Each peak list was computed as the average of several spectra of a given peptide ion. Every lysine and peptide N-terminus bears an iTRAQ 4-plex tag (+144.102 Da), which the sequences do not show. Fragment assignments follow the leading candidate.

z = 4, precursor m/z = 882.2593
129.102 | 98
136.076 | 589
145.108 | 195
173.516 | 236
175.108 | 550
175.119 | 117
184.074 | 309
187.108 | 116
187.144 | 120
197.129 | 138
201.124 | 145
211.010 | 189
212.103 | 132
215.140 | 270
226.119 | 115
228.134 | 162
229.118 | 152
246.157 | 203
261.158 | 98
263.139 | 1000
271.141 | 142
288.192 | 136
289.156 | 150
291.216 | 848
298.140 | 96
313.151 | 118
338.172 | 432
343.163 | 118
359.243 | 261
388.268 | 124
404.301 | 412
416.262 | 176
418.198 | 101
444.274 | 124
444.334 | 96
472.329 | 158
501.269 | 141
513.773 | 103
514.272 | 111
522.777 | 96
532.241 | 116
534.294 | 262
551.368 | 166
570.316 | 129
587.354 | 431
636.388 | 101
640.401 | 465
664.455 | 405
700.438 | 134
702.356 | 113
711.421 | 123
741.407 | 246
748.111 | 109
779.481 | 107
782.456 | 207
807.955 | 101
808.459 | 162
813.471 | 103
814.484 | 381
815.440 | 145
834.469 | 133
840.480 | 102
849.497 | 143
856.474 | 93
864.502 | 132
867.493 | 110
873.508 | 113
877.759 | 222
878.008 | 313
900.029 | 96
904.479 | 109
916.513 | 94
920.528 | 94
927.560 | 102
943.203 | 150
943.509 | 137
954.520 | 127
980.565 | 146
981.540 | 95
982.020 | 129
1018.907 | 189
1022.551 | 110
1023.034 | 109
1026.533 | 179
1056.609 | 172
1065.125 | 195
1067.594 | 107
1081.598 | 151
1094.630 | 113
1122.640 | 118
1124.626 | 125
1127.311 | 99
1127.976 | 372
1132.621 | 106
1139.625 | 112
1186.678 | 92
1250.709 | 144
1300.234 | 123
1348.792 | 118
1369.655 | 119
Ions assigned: 291.216 y(1)+ | 136.076 Imm-Y | 640.401 y(8)++ | 587.354 b(4)+ | 404.301 y(2)+ | 664.455 y(4)+ | 814.484 b(6)+ | 878.008 prec-NH3++++ | 359.243 b(2)+ | 877.759 prec-H2O++++ | 246.157 b(1)+ | 145.108 intact tag | 1065.125 y(14)++ | 1018.907 y(22)+++ | 1056.609 y(23)+++ | 551.368 y(3)+ | 808.459 y(11)++ iso1 | 472.329 b(3)+ | 980.565 y(21)+++ | 1250.709 y(17)++ | 700.438 b(5)+ | 864.502 y(12)++ | 1300.234 y(18)++ | 343.163 int. DLN | 873.508 b(19)+++ | 748.111 y(15)+++ | 779.481 y(5)+ | 927.560 b(7)+ | 840.480 b(18)+++ | 807.955 y(11)++ | 444.334 a(3)+ | 900.029 b(13)++ | 916.513 b(20)+++
Proposed peptide: TLIDLNIVEEIKEIGYDKVEDIFIK (confidence 99%)
PTMs: only the fixed ones; Formula: C152[13C]12H269N33[15N]4O47; Calculated mass: 3525.0081 Da; Intensity explained: 41%; Cleavages seen: 20 of 24

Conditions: Origin (species): Plasmodium falciparum. Fragmentation was done with HCD.